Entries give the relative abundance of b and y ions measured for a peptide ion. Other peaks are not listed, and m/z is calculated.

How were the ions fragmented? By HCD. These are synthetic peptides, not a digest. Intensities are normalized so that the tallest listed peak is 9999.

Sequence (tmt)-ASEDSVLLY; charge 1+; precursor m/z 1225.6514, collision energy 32
[
301.2073  1000 = b1
388.2393  600 = b2
517.2819  1000 = b3
632.3089  6298 = b4
719.3409  6601 = b5
818.4093  8998 = b6
931.4934  9999 = b7
1044.5775  4399 = b8
]

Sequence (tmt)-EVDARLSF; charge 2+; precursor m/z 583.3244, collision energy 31
[
166.0863  562 = y1
253.1183  899 = y2
359.2128  899 = b1
366.2024  112 = y3
400.7268  1236 = b5++
457.2689  225 = b6++
458.2812  674 = b2
500.7849  562 = b7++
522.3035  225 = y4
573.3082  9999 = b3
593.3406  9101 = y5
644.3453  674 = b4
708.3675  337 = y6
807.4359  674 = y7
]

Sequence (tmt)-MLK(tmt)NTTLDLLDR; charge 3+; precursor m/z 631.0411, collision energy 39
[
175.1190  8598 = y1
290.1459  400 = y2
361.2107  1700 = b1
403.2299  300 = y3
416.2800  1000 = b3++
473.3014  1100 = b4++
474.2948  900 = b2
516.3140  5898 = y4
523.8253  1100 = b5++
574.3491  1700 = b6++
630.8911  1200 = b7++
688.4046  9999 = b8++
709.4142  500 = y10++
744.4250  500 = y6
744.9467  1600 = b9++
765.9563  800 = y11++
801.4886  300 = b10++
845.4727  800 = y7
859.0021  2199 = b11++
946.5204  300 = y8
1060.5634  400 = y9
]

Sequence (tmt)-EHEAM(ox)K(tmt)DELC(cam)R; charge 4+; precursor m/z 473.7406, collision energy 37
[
175.1190  1999 = y1
248.6395  5297 = b2++
313.1608  6498 = b3++
335.1496  1000 = y2
348.6794  3200 = b4++
359.2128  6899 = b1
400.8864  100 = b6+++
422.1971  400 = b5++
439.2287  900 = b7+++
448.2337  2199 = y3
482.2429  600 = b8+++
496.2717  9999 = b2
525.2842  3798 = y6++
577.2762  2900 = y4
598.8019  900 = y7++
625.3143  1800 = b3
634.3204  900 = y8++
658.3395  1000 = b7++
692.3032  2400 = y5
696.3514  600 = b4
698.8417  300 = y9++
779.4028  100 = b9++
]

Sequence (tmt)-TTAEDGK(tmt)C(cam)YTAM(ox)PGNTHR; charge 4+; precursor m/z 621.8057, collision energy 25
[
341.1750  2856 = y6++
581.3294  1428 = b7++
661.3447  2856 = b8++
681.3427  9999 = y6
742.8764  1428 = b9++
793.4003  1428 = b10++
828.9188  4284 = b11++
902.4365  2856 = b12++
]

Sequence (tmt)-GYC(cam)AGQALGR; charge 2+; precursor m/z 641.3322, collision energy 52
[
175.1190  9999 = y1
232.1404  2199 = y2
287.1917  5097 = b1
345.2245  900 = y3
416.2616  1200 = y4
450.2550  5297 = b2
544.3202  500 = y5
601.3416  800 = y6
610.2856  8100 = b3
672.3787  700 = y7
681.3228  4299 = b4
738.3442  3999 = b5
866.4028  1899 = b6
]

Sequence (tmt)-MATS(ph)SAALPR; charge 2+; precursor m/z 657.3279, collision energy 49
[
175.1190  9999 = y1
272.1717  8598 = y2
361.2107  8300 = b1
385.2558  1300 = y3
432.2478  6098 = b2
456.2929  1100 = y4
527.3300  800 = y5
533.2955  1600 = b3
614.3621  900 = y6
]

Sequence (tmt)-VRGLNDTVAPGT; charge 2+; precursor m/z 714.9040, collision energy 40
[
120.0655  200 = y1
177.0870  500 = y2
274.1397  5800 = y3
329.2386  500 = b1
345.1768  1000 = y4
442.7612  9999 = b6++
485.3397  600 = b2
493.2850  4699 = b7++
542.8193  2800 = b8++
578.3378  1600 = b9++
626.8642  100 = b10++
655.4453  100 = b4
769.4882  500 = b5
884.5151  5600 = b6
985.5628  2199 = b7
1084.6312  1500 = b8
1155.6683  1400 = b9
]

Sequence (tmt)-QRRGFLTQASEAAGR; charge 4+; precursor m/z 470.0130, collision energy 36
[
120.0811  100 = imm. F
152.0924  200 = y3++
175.1190  1999 = y1
187.6110  200 = y4++
232.1404  2099 = y2
243.1557  100 = b4+++
292.1785  300 = b5+++
295.6483  100 = y6++
303.1775  5000 = y3
329.8732  300 = b6+++
335.7191  300 = b3++
358.2288  300 = b1
363.5557  1300 = b7+++
364.2299  300 = b4++
374.2146  9999 = y4
406.2419  6498 = b8+++
429.9210  1800 = b9+++
437.7641  400 = b5++
458.9316  800 = b10+++
494.3061  600 = b6++
501.9458  300 = b11+++
503.2572  4199 = y5
525.6249  100 = b12+++
544.8300  1999 = b7++
590.2892  4399 = y6
608.8593  4299 = b8++
644.3778  1000 = b9++
661.3264  1500 = y7
687.8938  500 = b10++
752.4151  500 = b11++
]

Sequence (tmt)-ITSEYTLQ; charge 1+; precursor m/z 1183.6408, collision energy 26
[
147.0764  200 = y1
260.1605  200 = y2
343.2543  1999 = b1
444.3019  1600 = b2
524.2715  100 = y4
531.3340  1200 = b3
660.3766  5600 = b4
823.4399  6699 = b5
841.3938  300 = y7
924.4876  9799 = b6
1037.5717  9999 = b7
]

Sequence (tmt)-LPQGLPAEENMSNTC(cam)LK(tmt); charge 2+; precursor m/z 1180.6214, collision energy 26
[
343.2543  2700 = b1
376.2757  700 = y1
489.3598  200 = y2
568.3656  400 = b3
625.3871  400 = b4
649.3904  300 = y3
738.4711  3701 = b5
750.4381  300 = y4
811.8894  400 = y12++
864.4811  200 = y5
906.5610  300 = b7
951.5131  600 = y6
1009.4979  9999 = y16++
1035.6036  400 = b8
1082.5536  200 = y7
1164.6462  500 = b9
1196.5964  700 = y8
1278.6891  200 = b10
1325.6390  700 = y9
1409.7296  300 = b11
1454.6816  300 = y10
1496.7616  200 = b12
1525.7188  100 = y11
1610.8046  100 = b13
1622.7716  3999 = y12
1711.8523  200 = b14
1735.8556  200 = y13
1792.8771  400 = y14
1984.9669  200 = b16
]

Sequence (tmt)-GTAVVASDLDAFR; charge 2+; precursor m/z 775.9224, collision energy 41
[
175.1190  5698 = y1
287.1917  1600 = b1
322.1874  800 = y2
388.2393  2199 = b2
393.2245  9999 = y3
459.2765  4199 = b3
508.2514  400 = y4
558.3448  4399 = b4
621.3355  2800 = y5
657.4133  2099 = b5
728.4504  800 = b6
736.3624  200 = y6
815.4824  200 = b7
823.3945  200 = y7
894.4316  400 = y8
930.5094  1200 = b8
993.5000  400 = y9
1092.5684  200 = y10
1158.6204  400 = b10
1163.6055  200 = y11
]

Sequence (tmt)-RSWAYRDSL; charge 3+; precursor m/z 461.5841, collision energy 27
[
132.1019  9999 = y1
193.6393  6108 = b1++
219.1339  3888 = y2
237.1553  6664 = b2++
327.1663  555 = y5++
330.1950  1666 = b3++
362.6848  1111 = y6++
365.7135  2222 = b4++
447.2452  3888 = b5++
473.3033  1111 = b2
490.2620  2776 = y4
626.3253  4444 = b8++
653.3253  7775 = y5
724.3624  6108 = y6
910.4418  2222 = y7
997.4738  1111 = y8
]